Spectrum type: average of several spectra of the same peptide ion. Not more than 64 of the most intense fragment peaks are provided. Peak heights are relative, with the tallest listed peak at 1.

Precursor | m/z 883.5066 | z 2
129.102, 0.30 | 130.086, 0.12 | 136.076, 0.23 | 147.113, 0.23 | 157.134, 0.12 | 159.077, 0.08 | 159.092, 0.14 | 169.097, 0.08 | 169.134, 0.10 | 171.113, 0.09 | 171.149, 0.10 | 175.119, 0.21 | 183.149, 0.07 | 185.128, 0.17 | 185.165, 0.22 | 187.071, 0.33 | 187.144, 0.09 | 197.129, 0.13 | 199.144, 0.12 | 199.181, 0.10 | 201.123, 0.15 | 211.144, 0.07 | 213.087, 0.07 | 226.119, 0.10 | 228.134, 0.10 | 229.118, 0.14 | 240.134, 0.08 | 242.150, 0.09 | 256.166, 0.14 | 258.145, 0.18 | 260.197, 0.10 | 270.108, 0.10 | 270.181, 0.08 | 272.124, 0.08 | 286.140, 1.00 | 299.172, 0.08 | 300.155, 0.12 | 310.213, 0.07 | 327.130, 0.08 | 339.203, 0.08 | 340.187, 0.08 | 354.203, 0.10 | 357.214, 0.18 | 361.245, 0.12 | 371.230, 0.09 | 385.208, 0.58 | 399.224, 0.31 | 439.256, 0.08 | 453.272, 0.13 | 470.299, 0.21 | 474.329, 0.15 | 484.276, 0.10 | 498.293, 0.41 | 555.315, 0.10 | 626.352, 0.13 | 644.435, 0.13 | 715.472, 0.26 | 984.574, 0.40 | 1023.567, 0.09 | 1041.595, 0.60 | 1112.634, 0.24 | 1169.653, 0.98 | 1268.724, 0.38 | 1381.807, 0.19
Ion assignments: y(1) at 147.11; y(2) at 260.20; y(3) at 361.25; y(4) at 474.33; y(6) at 644.44; y(7) at 715.47; y(10) at 984.57; y(11) at 1041.60; y(12) at 1112.63; y(13) at 1169.65; y(14) at 1268.72; y(15) at 1381.81; b(2) at 187.07; b(3) at 286.14; b(4) at 385.21; b(5) at 498.29; y(1)-18 at 129.10; y(1)-17 at 130.09; y(10)-17^2 at 484.28; y(14)-17^2 at 626.35; a(2) at 159.08; a(3) at 258.15; a(4) at 357.21; a(5) at 470.30; internal-GL at 171.11; internal-VV-28 at 171.15; internal-VV at 199.14; internal-EV-28 at 201.12; internal-AGP at 226.12; internal-VGA at 228.13; internal-EV at 229.12; internal-AGL at 242.15; internal-PGD at 270.11; internal-LVG at 270.18; internal-GPGD at 327.13
Putative IDs:
1. GEVVLVGAGPGDAGLLTLK | 99%
Modified residues: none; Calculated mass: 1764.9985 Da; Backbone bonds with an ion: 14 of 18; Protein match: Siroheme synthase (cysG, P0AEA8); Residues whose order the peaks leave open: G1-E2, P10-D12, G14-L15

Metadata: Species: Escherichia coli. These are HCD spectra.